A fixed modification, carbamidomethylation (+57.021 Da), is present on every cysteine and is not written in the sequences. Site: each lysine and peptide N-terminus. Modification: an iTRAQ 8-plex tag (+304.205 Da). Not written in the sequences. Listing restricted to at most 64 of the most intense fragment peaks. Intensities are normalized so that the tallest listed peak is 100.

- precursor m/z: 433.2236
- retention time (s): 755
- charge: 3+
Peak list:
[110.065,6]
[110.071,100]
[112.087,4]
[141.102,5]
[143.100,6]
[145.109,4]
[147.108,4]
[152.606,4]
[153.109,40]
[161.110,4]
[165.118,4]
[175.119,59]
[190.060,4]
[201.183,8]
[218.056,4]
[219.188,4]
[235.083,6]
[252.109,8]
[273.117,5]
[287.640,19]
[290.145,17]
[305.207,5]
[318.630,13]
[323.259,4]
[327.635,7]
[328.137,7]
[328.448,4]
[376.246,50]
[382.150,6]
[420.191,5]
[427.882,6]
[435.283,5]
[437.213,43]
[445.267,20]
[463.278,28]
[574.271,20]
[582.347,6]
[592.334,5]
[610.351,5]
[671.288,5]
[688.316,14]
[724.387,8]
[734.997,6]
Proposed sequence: ASFNHFDR
Certainty: very strong, 99%
Modified residues: only the fixed ones
Monoisotopic mass: 1296.6518 Da
Precursor mass error: -2.2 ppm
Intensity explained: 73%
Bond coverage: 7 of 7
Precursor neutral mass: 1296.649 Da
Residues the ladder does not order: none
Peak labels:
- 175.119: y1
- 290.145: y2
- 437.213: y3
- 574.271: y4
- 287.640: y4^2
- 688.316: y5
- 376.246: b1
- 463.278: b2
- 610.351: b3
- 724.387: b4
- 273.117: y2-NH3
- 420.191: y3-NH3
- 671.288: y5-NH3
- 445.267: b2-H2O
- 592.334: b3-H2O
- 435.283: a2
- 582.347: a3
- 252.109: int. NH
- 110.071: imm. H
- 112.087: imm. R-NH3

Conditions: The enzyme used for digestion was trypsin. The instrument in this experiment was Q Exactive.